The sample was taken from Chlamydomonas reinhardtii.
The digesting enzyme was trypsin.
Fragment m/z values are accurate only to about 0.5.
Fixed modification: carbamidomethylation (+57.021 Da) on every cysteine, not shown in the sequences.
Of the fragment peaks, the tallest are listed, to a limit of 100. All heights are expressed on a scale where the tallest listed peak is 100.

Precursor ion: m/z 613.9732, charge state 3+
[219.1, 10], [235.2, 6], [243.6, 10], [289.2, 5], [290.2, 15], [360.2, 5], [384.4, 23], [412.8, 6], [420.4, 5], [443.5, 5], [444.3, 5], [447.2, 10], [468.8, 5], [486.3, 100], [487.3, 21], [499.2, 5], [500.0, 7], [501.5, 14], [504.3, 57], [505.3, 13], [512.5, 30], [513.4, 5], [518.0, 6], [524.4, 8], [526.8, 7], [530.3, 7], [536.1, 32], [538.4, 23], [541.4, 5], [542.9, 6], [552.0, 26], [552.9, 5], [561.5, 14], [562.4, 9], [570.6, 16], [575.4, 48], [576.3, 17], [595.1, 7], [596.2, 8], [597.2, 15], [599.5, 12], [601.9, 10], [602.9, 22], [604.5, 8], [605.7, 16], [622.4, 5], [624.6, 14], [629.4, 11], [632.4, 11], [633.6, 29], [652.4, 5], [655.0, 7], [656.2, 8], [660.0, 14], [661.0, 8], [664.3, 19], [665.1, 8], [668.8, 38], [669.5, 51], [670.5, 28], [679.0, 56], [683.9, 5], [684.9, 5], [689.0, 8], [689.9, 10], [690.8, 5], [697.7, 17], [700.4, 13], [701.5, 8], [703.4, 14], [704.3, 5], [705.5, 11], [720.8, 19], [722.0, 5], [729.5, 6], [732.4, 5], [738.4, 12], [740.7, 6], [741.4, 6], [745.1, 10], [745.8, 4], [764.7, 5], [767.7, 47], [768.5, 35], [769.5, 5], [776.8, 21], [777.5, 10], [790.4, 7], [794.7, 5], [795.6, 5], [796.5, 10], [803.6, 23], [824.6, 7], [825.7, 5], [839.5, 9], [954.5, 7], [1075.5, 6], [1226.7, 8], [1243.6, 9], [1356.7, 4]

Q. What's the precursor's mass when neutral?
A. 1838.898 Da [(m/z − 1.00728) × 3].

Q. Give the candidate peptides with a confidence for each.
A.
#1 PHVPVVAWDTYAGSANR (very strong)

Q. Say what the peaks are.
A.
| m/z | ion |
|---|---|
| 486.3 | y5-H2O |
| 504.3 | y5 |
| 575.4 | y6 |
| 668.8 | b12^2 |
| 633.6 | b11^2 |
| 552.0 | b10^2 |
| 803.6 | y15^2 |
| 776.8 | b15^2 |
| 487.3 | y5-H2O iso1 |
| 697.7 | b13^2 |
| 576.3 | y6 iso1 |
| 570.6 | y10^2 |
| 624.6 | b11-H2O^2 |
| 660.0 | b12-H2O^2 |
| 501.5 | b9^2 |
| 505.3 | y5 iso1 |
| 700.4 | b7 |
| 738.4 | y7 |
| 629.4 | b6 |
| 705.5 | y13^2 |
| 447.2 | y4 |
| 839.5 | y8 |
| 701.5 | b7 iso1 |
| 530.3 | b5 |
| 954.5 | y9 |
| 235.2 | b2 |
| 360.2 | y3 |
| 420.4 | y8^2 |
| 289.2 | y2 |

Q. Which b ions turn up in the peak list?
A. b2, b5, b6, b7, b9, b10, b11, b12, b13 and b15.